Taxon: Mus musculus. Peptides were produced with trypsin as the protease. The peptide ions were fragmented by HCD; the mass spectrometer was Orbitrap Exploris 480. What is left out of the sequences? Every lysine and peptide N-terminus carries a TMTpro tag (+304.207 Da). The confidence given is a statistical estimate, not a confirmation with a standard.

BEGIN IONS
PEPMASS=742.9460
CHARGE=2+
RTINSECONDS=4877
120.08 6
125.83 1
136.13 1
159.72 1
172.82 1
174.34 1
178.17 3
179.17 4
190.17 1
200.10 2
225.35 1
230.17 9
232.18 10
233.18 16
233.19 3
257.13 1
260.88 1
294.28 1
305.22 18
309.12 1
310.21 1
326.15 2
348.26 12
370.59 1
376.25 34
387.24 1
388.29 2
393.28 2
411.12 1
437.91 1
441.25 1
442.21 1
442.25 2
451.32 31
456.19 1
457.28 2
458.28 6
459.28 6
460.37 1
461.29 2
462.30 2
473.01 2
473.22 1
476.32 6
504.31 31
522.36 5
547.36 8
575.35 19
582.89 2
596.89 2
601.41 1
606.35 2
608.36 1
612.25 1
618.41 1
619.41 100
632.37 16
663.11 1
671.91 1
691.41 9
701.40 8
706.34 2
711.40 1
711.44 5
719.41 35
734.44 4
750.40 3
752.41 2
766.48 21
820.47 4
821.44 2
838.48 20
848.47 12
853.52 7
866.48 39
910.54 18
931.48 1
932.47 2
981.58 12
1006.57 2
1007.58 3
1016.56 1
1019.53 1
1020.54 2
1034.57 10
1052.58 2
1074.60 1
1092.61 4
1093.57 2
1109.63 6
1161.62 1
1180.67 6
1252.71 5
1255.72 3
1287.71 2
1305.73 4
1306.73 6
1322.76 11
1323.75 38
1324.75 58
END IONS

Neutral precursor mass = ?
M = (m/z − 1.00728) × 2 = 1483.877 Da.

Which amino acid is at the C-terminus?
Lysine, symbol K.

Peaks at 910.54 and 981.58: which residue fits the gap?
The residue mass of alanine (A) is 71.04, which matches the gap of 71.04.

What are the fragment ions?
ion	m/z
y3	619.41
b6	866.48
b5	719.41
b1	376.25
y1	451.32
b2	504.31
y4	766.48
a6	838.48
b3	575.35
y6	910.54
cleaved tag	305.22
b4	632.37
b6-H2O	848.47
y7	981.58
a1	348.26
b8	1034.57
a5	691.41
a3	547.36
b5-H2O	701.40
y5	853.52
immonium F	120.08
a2	476.32
y8	1109.63
y2	522.36
precursor-NH3^2	734.44
y8-NH3	1092.61
int(QA)	200.10
a8	1006.57
b8-H2O	1016.56
int(QAG)	257.13
y3-H2O	601.41

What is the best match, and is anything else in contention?
AQAGSFPAK
Confidence in the match: 99%

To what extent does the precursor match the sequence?
Theoretical m/z 742.9395; mass error +8.8 ppm.

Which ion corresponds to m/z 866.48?
The signal at m/z 866.48 is annotated b6: the first 6 residues (AQAGSF), charge 1+.